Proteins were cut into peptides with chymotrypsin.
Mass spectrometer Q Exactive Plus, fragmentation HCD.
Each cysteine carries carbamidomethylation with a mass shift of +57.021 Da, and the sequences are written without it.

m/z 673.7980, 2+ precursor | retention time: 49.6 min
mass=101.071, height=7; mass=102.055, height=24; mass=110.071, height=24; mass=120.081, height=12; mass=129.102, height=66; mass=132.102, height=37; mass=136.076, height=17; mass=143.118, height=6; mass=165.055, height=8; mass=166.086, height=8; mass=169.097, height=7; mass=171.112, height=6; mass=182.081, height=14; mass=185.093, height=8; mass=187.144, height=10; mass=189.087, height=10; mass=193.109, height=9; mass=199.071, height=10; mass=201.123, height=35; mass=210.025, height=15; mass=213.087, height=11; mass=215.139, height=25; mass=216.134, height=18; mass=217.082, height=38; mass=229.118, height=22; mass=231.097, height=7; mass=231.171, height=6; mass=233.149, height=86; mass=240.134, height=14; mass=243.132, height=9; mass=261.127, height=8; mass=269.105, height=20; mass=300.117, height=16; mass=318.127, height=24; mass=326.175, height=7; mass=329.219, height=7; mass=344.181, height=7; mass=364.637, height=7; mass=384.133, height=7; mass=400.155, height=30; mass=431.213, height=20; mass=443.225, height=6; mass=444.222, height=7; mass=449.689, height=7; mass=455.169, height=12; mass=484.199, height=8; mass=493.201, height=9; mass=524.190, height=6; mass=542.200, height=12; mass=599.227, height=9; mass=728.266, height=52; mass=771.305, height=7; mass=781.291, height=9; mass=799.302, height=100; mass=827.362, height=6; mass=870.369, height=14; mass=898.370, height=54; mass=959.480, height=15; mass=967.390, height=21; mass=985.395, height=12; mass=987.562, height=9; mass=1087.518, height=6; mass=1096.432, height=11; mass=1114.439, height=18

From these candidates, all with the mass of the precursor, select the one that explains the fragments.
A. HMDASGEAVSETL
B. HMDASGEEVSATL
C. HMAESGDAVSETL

HMDASGEAVSETL, labeled A. Matched b and y ion counts: 17 for A, 11 for B and 12 for C.

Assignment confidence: firm, 99%
Identified fragments:
ion	m/z
y1	132.10
y2	233.15
b2	269.11
b3	384.13
b4	455.17
b5	542.20
b6	599.23
b6^2	300.12
b7	728.27
b7^2	364.64
b8	799.30
b8^2	400.16
b9	898.37
b9^2	449.69
b10	985.40
b10^2	493.20
b11	1114.44
y2-H2O	215.14
y3-H2O	344.18
y4-H2O	431.21
b5-H2O	524.19
b8-H2O	781.29
b10-H2O	967.39
b10-H2O^2	484.20
b11-H2O	1096.43
a8	771.31
internal-AV-CO	143.12
internal-AV	171.11
internal-SE-CO	189.09
internal-SE-H2O	199.07
internal-ET-H2O	213.09
internal-SE	217.08
internal-ET	231.10
internal-SET	318.13
Imm-E	102.06
Imm-H	110.07